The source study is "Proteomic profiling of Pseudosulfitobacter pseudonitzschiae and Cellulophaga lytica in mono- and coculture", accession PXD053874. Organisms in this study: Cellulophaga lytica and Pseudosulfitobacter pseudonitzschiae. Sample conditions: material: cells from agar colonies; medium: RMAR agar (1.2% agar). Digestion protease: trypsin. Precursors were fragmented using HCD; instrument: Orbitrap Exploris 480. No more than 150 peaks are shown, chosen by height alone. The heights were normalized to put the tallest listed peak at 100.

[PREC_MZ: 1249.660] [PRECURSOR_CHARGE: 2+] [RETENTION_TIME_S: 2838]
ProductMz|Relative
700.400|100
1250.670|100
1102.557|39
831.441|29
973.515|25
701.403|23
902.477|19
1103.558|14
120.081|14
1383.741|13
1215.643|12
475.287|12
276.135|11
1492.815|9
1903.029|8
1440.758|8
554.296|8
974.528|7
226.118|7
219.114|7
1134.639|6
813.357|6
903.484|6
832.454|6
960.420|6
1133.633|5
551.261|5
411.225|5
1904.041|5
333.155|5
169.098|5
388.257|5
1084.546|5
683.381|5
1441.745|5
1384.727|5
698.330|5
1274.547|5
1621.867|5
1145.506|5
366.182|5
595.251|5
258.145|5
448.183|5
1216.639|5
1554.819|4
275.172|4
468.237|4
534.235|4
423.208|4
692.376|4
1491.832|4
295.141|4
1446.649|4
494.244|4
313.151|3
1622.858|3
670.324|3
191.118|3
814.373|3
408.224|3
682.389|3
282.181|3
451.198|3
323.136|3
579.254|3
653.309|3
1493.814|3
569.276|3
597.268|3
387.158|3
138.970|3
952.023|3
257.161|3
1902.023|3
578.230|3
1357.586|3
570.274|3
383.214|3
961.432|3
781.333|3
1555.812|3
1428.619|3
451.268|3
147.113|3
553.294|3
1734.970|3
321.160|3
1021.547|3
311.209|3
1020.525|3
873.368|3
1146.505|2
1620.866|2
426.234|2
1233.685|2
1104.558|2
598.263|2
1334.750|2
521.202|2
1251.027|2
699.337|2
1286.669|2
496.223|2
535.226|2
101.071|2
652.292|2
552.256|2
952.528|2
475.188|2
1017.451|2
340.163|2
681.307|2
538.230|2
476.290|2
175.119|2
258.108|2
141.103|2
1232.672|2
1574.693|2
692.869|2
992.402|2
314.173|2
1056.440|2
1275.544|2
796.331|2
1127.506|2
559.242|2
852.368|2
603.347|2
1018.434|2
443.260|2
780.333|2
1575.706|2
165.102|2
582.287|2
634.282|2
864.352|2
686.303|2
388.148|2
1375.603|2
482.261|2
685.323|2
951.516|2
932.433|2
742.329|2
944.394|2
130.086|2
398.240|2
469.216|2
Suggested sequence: GAFGYTPALEGTTVLENNVLYLR
ID confidence: fair, 70%
Other contenders: anything else [speculative, 30%]
Neutral mass: 2497.305 Da
What each peak is: 120.08 is immonium F, 276.14 is b3, 1134.64 is y9 iso1, 1133.63 is y9, 333.16 is b4, 1621.87 is y14 iso1, 1491.83 is y13, 1622.86 is y14 iso2, 579.25 is b6-H2O, 569.28 is a6, 597.27 is b6, 952.02 is y17++ iso1, 1902.02 is y17, 451.27 is y3, 1620.87 is y14, 496.22 is b5, 101.07 is a2, 952.53 is y17++ iso2, 175.12 is y1, 951.52 is y17++